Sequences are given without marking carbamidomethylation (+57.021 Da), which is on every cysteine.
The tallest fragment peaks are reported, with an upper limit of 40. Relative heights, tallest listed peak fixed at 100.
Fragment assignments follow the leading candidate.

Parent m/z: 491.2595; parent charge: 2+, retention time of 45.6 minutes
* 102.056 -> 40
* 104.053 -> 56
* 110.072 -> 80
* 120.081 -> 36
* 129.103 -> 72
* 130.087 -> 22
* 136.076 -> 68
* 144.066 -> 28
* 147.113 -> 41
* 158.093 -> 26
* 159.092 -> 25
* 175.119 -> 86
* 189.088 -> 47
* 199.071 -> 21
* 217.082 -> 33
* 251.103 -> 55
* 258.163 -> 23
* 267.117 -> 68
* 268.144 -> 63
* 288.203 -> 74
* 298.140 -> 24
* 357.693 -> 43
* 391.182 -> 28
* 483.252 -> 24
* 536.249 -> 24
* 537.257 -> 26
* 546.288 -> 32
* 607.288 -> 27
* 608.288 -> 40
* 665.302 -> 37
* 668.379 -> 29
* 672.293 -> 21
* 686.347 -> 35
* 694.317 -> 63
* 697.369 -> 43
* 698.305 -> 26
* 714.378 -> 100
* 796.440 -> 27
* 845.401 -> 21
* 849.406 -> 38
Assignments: 175.119: y1; 288.203: y2; 546.288: y4; 714.378: y6; 357.693: y6++; 268.144: b2; 694.317: b6; 158.093: y1-NH3; 298.140: internal PAE; 102.056: imm. E
Call: (-17.03)-QRPAEELR, probable
Modifications: cyclisation to pyroglutamate on the N-terminus; Formula: C41H68N14O14; Calculated mass: 980.5039 Da; Explained intensity: 33%; Bond coverage: 4 of 7

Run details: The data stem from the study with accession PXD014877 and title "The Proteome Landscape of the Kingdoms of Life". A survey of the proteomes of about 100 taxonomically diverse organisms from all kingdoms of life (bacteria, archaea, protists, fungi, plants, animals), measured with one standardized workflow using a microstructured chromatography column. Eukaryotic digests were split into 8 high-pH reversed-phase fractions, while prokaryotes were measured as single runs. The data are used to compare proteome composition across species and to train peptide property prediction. Sample details: organism: Gallus gallus; fraction: high-pH fraction 7. Proteolytic enzyme: trypsin. For these measurements the instrument was Q Exactive and fragmentation was done by HCD.